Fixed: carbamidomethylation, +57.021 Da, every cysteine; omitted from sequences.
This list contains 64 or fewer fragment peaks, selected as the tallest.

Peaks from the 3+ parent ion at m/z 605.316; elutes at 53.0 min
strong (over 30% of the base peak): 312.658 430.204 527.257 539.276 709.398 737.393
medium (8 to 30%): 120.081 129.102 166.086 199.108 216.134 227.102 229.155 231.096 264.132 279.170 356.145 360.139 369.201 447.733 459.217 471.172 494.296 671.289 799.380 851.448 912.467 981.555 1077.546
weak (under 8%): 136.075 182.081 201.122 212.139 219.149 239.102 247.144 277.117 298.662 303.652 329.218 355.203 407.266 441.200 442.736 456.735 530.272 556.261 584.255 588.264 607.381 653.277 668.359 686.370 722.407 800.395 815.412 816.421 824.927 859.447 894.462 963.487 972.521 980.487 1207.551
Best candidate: SRGEPPLPEEDLSKLF
Conf.: very strong
Modified residues: none
Formula: C81H128N20O27
Explained intensity: 72%
Bond coverage: 12 of 15
From protein: Eukaryotic translation initiation factor 3 subunit H (EIF3H, O15372)
Taxon: Homo sapiens
Observed mass: 1812.926 Da
Marked peaks: 120.081 [imm F], 166.086 [y1], 199.108 [int(EP-CO)], 201.122 [int(LS)], 216.134 [int(SK)], 227.102 [int(EP)], 264.132 [b5 2+], 279.170 [y2], 303.652 [b6-H2O 2+], 312.658 [b6 2+], 329.218 [int(LSK)], 356.145 [int(PEE)], 369.201 [b7 2+], 407.266 [y3], 430.204 [b4], 471.172 [int(PEED)], 494.296 [y4], 527.257 [b5], 530.272 [y9-H2O 2+], 539.276 [y9 2+], 584.255 [int(PEEDL)], 607.381 [y5], 671.289 [int(PEEDLS)], 709.398 [a7], 722.407 [y6], 737.393 [b7], 824.927 [b15 2+], 851.448 [y7], 963.487 [b9], 980.487 [y8], 1077.546 [y9], 1207.551 [b11]

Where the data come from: The sample was taken from Homo sapiens. The study asks whether arginines in the RG-rich regions of the human RNA-binding protein PRRC2B are methylated. HA-tagged PRRC2B was immunoprecipitated from transfected HEK 293T cells, digested with chymotrypsin and analysed by LC-MS/MS to map methylated arginines. Recorded for this sample: strain: HEK 293T; extract: chymotrypsin digest. Proteolysis: chymotrypsin. Fragmentation was carried out by HCD, with Q Exactive as the instrument.